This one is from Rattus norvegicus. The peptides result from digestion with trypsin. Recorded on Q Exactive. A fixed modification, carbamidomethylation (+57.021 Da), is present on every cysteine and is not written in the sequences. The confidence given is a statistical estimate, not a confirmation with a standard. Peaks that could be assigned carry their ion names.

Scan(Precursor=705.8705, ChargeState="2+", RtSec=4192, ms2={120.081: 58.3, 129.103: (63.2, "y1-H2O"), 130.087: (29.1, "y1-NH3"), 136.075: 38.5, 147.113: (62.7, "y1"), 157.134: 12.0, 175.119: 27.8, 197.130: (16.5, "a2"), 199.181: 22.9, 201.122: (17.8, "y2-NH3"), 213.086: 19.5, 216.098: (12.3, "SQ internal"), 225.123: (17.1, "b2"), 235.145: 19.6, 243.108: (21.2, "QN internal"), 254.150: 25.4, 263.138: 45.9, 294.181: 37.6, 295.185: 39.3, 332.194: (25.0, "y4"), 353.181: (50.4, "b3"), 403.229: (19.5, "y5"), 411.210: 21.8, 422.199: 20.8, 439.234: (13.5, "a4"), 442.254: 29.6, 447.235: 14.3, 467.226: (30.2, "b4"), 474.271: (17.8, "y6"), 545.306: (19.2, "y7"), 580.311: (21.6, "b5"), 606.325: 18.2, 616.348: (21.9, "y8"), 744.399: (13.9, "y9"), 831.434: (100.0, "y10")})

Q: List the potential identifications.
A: [Gln->pyro-Glu]-QLQNISQAAAAGGAK
P(correct): 99%

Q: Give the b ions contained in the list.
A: b2, b3, b4 and b5.

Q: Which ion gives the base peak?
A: For m/z 831.434, the assignment is y10: the last 10 residues (SQAAAAGGAK), charge 1+.

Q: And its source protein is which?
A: Cytoplasmic dynein 1 heavy chain 1 (Dync1h1, P38650), residues 4486 to 4500.